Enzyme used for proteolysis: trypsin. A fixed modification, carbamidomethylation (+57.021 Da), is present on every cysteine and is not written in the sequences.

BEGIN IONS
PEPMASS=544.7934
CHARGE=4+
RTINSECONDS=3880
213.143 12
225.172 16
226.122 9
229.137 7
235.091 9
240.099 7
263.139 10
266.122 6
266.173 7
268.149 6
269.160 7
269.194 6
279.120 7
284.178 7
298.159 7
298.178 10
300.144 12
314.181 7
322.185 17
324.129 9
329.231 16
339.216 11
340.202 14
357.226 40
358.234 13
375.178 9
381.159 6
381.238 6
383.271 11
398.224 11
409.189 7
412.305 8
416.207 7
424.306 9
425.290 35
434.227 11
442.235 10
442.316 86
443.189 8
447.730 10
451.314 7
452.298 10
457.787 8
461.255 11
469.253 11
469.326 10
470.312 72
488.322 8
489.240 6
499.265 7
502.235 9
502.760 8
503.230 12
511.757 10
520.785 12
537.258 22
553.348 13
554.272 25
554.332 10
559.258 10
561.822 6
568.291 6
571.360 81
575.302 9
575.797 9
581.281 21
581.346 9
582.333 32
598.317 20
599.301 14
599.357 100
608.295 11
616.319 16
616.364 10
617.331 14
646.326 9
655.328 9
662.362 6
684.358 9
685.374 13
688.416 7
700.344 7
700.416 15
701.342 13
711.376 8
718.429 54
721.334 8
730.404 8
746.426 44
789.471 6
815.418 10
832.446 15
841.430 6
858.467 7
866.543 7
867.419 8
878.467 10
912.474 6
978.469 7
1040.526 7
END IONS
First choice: RISLEFMLEQANKFANHK
ID confidence: 90%
Modifications: none; Formula: C97H154N28O27S; Theoretical neutral mass: 2175.1259 Da; Mass error: +8.5 ppm; Share of listed intensity explained: 48%; Bonds covered: 9 of 17; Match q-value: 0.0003; Observed mass: 2175.144 Da
Assigned peaks: y2 = 284.178, a3 = 329.231, b3-H2O = 339.216, b3-NH3 = 340.202, b3 = 357.226, y3 = 398.224, LEQA internal = 442.235, a4 = 442.316, EQAN internal = 443.189, b4-H2O = 452.298, ANKF internal = 461.255, y4 = 469.253, b4 = 470.312, MLEQ internal = 502.235, a5 = 571.360, b5-H2O = 581.346, b5-NH3 = 582.333, y5-NH3 = 599.301, b5 = 599.357, y5 = 616.319, a6 = 718.429, b6 = 746.426, y7-NH3 = 841.430, y7 = 858.467, y8-NH3 = 912.474, y9-NH3 = 1040.526